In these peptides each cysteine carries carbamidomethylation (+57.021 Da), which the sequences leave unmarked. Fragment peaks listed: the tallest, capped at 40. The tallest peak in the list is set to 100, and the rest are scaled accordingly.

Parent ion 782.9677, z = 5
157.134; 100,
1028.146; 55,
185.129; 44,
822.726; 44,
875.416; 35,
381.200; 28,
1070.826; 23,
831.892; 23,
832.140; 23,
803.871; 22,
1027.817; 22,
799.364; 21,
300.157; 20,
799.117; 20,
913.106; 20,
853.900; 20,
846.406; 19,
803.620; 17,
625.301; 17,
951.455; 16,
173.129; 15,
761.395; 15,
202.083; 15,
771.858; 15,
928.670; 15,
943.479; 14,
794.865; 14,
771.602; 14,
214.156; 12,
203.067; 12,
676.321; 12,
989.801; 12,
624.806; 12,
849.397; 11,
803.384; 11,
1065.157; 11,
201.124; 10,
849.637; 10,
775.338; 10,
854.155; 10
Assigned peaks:
ion	m/z
y7	761.40
y7++	381.20
y11++	624.81
y14++ +NPE	794.87
y18+++	676.32
y22+++	822.73
y23+++ +A	846.41
y24+++ +S	875.42
y25+++ +L	913.11
y26+++ +D	951.46
y27+++ +D	989.80
y28+++ +N	1027.82
y29+++ +E	1070.83
b2 +AL	185.13
b3 +D	300.16
a2	157.13
int SL-CO	173.13
int SL	201.12
int SN	202.08
int DS	203.07
y11++ M+1	625.30
y28+++ M+1	1028.15
Leading candidate: ALDSNSLENDDLSAPGREPGHFNPESREDTRGGNEK
Conf.: highly likely
Modifications: none | Theoretical neutral mass: 3909.7750 Da | Precursor error: +6.9 ppm | Explained intensity: 67% | Backbone bonds with an ion: 14 of 35 | From protein: Leucine-rich repeat flightless-interacting protein 1 (LRRFIP1, Q32MZ4) | Position in protein: 763-798 | Residues whose order the peaks leave open: A1-L2, S4-L7, P15-E18, P19-F22, N23-E25, S26-D29, T30-K36

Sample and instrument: This sample is of Homo sapiens origin. The sample: method: Q Exactive, LC-MS/MS. Digestion was done with trypsin. The technique used to fragment the peptides was HCD.